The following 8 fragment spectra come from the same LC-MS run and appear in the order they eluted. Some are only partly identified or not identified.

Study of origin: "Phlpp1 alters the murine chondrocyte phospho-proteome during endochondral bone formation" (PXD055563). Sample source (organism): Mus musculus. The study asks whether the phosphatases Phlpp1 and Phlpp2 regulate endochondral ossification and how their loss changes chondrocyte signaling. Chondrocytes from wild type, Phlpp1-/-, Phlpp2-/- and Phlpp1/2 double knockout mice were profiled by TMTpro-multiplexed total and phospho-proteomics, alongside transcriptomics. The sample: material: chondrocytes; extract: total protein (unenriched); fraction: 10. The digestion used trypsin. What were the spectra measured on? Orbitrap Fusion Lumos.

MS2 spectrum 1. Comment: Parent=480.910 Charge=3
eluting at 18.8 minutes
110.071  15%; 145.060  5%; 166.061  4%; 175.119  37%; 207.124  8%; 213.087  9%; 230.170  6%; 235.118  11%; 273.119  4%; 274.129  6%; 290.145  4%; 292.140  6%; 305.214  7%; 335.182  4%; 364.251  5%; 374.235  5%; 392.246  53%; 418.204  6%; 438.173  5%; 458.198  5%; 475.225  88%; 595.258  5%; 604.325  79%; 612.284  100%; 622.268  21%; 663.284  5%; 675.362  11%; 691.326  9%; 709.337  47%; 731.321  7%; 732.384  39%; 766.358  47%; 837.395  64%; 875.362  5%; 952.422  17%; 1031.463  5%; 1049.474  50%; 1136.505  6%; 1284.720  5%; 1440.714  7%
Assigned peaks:
y1 +R: 175.119
y2 +D: 290.145
y3 +Q: 418.204
y4 +G: 475.225
y5 +H: 612.284
y6 +P: 709.337
y7 +G: 766.358
y8 +A: 837.395
y9 +D: 952.422
y10 +P: 1049.474
b1 +(tmtpro)-S: 392.246
b3 +PD: 604.325
b4 +A: 675.362
b5 +G: 732.384
y2-17: 273.119
y4-17: 458.198
y5-17: 595.258
y6-18: 691.326
y10-18: 1031.463
a1: 364.251
precursor: 1440.714
int. PH-28: 207.124
int. PD: 213.087
int. PH: 235.118
int. GPH: 292.140
int. HGQD: 438.173
immonium H: 110.071
tag ion: 305.214
Sequence: (tmtpro)-SPDAGPHGQDR, probability 99%
Formula: C53[13C]7H94N18[15N]2O21 | Share of listed intensity explained: 90%

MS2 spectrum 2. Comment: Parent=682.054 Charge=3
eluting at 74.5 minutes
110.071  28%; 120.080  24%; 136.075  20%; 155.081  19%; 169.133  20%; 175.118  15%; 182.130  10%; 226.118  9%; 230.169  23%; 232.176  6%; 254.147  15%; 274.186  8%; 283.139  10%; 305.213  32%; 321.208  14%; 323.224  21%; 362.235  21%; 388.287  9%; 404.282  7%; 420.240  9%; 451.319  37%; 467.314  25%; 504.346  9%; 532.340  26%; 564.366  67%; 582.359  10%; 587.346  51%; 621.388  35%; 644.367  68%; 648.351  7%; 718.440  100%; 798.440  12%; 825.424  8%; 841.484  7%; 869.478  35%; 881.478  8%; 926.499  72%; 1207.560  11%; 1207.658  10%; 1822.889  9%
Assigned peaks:
y1 +K(tmtpro): 451.319
y2 +P(ox): 564.366
y3 +G: 621.388
y4 +P: 718.440
b1 +(tmtpro)-G: 362.235
b3 +PQ: 587.346
b4 +G: 644.367
b6 +PQ: 869.478
b7 +G: 926.499
a6: 841.484
int. GP: 155.081
int. PQ: 226.118
int. GPV: 254.147
int. PQG: 283.139
immonium F: 120.080
tag ion: 305.213
Sequence: (tmtpro)-GPQGPQGPVGFPGP(ox)K(tmtpro), probability 75%

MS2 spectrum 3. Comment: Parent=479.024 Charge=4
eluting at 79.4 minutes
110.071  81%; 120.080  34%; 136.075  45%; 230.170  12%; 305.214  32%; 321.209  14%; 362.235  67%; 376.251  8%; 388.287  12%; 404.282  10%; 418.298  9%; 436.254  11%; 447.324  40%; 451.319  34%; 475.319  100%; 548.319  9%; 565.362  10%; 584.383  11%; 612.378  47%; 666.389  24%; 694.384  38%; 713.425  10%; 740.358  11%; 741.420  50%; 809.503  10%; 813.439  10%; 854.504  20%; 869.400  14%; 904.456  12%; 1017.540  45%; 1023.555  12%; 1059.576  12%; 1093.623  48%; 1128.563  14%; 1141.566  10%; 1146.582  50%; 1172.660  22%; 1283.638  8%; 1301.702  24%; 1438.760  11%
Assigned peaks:
y1 +K(tmtpro): 451.319
y2 +N: 565.362
y4 +PE(na): 813.439
y6 +FV: 1059.576
y7 +L: 1172.660
y8 +E: 1301.702
y9 +H: 1438.760
b1 +(tmtpro)-G: 362.235
b2 +I: 475.319
b3 +H: 612.378
b4 +E: 741.420
b5 +L: 854.504
a2: 447.324
a3: 584.383
a4: 713.425
immonium H: 110.071
immonium F: 120.080
tag ion: 305.214
Sequence: (tmtpro)-GIHELFVPENK(tmtpro) plus a sodium ion in place of a proton (+21.982 Da), site not determined, probability 90%

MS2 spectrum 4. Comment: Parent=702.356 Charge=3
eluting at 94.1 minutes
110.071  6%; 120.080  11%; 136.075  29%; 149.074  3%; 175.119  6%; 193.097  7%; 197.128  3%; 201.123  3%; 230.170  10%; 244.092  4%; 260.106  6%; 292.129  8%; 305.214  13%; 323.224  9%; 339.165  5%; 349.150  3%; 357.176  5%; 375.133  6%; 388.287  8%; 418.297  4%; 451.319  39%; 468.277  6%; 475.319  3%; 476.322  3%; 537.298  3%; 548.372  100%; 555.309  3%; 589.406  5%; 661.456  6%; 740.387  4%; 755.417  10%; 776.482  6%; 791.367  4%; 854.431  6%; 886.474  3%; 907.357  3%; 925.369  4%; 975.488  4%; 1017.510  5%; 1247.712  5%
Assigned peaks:
y1 +K(tmtpro): 451.319
y2 +P: 548.372
y3 +L: 661.456
y4 +D: 776.482
b2 +MQ: 260.106
b3 +D: 375.133
b9: 925.369
b9-18: 907.357
int. QD: 244.092
int. YQ: 292.129
int. GYQ: 349.150
int. QLD: 357.176
immonium F: 120.080
immonium Y: 136.075
tag ion: 305.214
Sequence: MQDTSASFGYQLDLPK(tmtpro), probability 90%
Formula: C87[13C]7H146N20[15N]2O30S | Share of listed intensity explained: 65%

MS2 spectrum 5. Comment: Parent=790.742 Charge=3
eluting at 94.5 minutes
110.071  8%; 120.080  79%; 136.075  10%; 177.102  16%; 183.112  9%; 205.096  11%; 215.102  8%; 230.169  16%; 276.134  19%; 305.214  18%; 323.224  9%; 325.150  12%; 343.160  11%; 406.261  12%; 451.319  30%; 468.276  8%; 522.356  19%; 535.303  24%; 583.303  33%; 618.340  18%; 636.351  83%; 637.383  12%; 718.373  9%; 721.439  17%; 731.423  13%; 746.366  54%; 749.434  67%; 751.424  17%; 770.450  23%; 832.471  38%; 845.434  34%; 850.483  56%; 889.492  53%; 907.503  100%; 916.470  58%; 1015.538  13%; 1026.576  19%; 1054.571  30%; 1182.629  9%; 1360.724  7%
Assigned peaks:
y1 +K(tmtpro): 451.319
y2 +A: 522.356
y3 +D: 637.383
y4 +N: 751.424
b1 +(tmtpro)-Y: 468.276
b2 +D: 583.303
b3 +Y: 746.366
b4 +V: 845.434
b5 +A: 916.470
b6 +V: 1015.538
a3: 718.373
int. EVN-18: 325.150
int. EVN: 343.160
immonium F: 120.080
immonium Y: 136.075
tag ion: 305.214
Sequence: (tmtpro)-YDYVAVFN(deam)GGEVNDAK(tmtpro), probability 90%
Formula: C95[13C]14H162N20[15N]4O34 | Share of listed intensity explained: 39%

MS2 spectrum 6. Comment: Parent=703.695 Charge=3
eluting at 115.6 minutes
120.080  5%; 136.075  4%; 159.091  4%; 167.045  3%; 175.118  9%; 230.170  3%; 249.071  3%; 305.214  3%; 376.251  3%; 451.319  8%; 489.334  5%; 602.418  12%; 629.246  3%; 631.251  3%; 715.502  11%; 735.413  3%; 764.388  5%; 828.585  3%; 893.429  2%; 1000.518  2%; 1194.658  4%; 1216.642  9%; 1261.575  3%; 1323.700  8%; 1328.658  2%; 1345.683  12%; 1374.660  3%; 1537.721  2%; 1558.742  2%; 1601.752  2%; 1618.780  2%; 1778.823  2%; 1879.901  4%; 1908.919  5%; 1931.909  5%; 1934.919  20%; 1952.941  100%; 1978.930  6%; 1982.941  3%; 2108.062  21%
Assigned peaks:
y1 +R: 175.118
y6: 735.413
y10: 1194.658
y11 +E(na): 1345.683
y14 +GTD: 1618.780
b4: 764.388
b8: 1261.575
b9 +I: 1374.660
b10 +Y: 1537.721
y11-17: 1328.658
y14-17: 1601.752
immonium F: 120.080
immonium Y: 136.075
immonium W: 159.091
tag ion: 305.214
Sequence: (tmtpro)-WGTDEAQFIYILGNR + a sodium ion in place of a proton (+21.982 Da) (site open), probability 90%

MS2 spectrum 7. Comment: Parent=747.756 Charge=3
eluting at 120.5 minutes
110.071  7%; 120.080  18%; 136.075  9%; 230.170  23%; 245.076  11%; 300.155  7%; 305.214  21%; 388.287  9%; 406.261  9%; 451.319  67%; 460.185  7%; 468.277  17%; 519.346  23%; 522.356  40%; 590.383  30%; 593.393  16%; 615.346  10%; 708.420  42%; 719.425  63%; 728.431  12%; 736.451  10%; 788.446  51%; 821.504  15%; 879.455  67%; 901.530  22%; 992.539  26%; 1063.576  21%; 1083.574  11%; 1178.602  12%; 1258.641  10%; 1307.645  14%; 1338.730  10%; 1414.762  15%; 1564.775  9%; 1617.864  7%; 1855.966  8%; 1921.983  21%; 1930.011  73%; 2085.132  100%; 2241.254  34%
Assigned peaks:
y1 +K(tmtpro): 451.319
y2 +A: 522.356
y3 +A: 593.393
b1 +(tmtpro)-T: 406.261
b2 +I: 519.346
b3 +A: 590.383
b4 +E: 719.425
b5 +C(cam): 879.455
b6 +L: 992.539
b7 +A: 1063.576
b8 +D: 1178.602
b9 +E: 1307.645
int. LAD: 300.155
int. C(cam)LAD: 460.185
tag ion: 305.214
Sequence: (tmtpro)-TIAEC(cam)LADELINAAK(tmtpro) as its M+1 isotope, probability 90%
Formula: C85[13C]14H168N20[15N]4O31S | Share of listed intensity explained: 43%

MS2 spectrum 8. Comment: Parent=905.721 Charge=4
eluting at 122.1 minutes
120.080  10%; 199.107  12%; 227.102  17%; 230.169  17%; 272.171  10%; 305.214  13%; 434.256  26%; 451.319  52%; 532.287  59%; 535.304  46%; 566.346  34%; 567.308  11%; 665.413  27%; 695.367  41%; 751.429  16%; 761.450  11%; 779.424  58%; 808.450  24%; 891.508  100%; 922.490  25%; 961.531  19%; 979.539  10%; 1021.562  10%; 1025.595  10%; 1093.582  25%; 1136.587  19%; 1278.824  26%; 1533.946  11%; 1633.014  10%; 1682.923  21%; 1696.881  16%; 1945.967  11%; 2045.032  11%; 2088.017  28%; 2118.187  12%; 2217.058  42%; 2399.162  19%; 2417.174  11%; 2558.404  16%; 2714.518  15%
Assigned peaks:
y1 +K(tmtpro): 451.319
y2 +D: 566.346
y3 +V: 665.413
y5 +PE: 891.508
y14: 1945.967
y15 +V: 2045.032
y17^2+ +NL: 1136.587
b1 +(tmtpro)-E: 434.256
b2 +T: 535.304
b4 +PF: 779.424
b6 +LS: 979.539
b7 +N: 1093.582
b16: 2088.017
b17 +E: 2217.058
b19 +IS: 2417.174
b6-18: 961.531
b19-18: 2399.162
a4: 751.429
int. TP: 199.107
int. PE: 227.102
immonium F: 120.080
tag ion: 305.214
Sequence: (tmtpro)-ETPFLSNPGTNLVFEDEISALQPEVDK(tmtpro) plus a sodium ion in place of a proton (+21.982 Da), site not determined, probability 90%